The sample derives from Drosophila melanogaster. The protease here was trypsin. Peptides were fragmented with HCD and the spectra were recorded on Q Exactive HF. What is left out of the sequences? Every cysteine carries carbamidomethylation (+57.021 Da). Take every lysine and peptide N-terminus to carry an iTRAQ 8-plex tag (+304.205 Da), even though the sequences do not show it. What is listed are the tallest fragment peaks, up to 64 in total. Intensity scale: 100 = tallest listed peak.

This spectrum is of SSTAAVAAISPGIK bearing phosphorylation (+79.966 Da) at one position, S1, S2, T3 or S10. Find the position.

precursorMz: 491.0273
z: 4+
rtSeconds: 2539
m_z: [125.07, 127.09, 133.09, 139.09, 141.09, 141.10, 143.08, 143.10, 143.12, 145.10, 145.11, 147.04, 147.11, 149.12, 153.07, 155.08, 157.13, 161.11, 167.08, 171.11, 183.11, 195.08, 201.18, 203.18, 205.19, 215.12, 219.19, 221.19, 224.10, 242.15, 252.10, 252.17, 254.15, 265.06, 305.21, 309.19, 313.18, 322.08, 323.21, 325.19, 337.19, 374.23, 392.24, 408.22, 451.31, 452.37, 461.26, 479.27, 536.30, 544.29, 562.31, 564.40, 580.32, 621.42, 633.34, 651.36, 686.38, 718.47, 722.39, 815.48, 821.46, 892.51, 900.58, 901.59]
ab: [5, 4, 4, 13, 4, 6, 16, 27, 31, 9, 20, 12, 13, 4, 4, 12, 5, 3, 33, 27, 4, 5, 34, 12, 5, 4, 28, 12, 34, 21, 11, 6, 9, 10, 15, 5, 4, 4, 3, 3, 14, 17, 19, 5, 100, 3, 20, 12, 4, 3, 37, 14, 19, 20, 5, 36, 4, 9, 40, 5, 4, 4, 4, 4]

The modification is located at S10, i.e. SSTAAVAAIS[Phospho]PGIK. Checked against b3 at 580.32, b4 at 651.36 and b5 at 722.39: S10 fits, no fit for T3. S10, not S2, is consistent with b3 at 580.32, b4 at 651.36 and b5 at 722.39. Putting the modification on S10 matches b1 at 392.24, b4 at 651.36 and b5 at 722.39; putting it on S1 does not.

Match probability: 99%
Assignments: 451.31 -> y1, 722.39 -> b5, 562.31 -> b3-18, 651.36 -> b4, 242.15 -> AAV internal, 621.42 -> y3, 461.26 -> b2-18, 392.24 -> b1, 580.32 -> b3, 305.21 -> cleaved tag, 564.40 -> y2, 479.27 -> b2, 718.47 -> y4, 633.34 -> b4-18, 322.08 -> S[Phospho]PG internal, 821.46 -> b6, 892.51 -> b7, 901.59 -> y6-98 isotope, 313.18 -> AAVA internal, 900.58 -> y6-98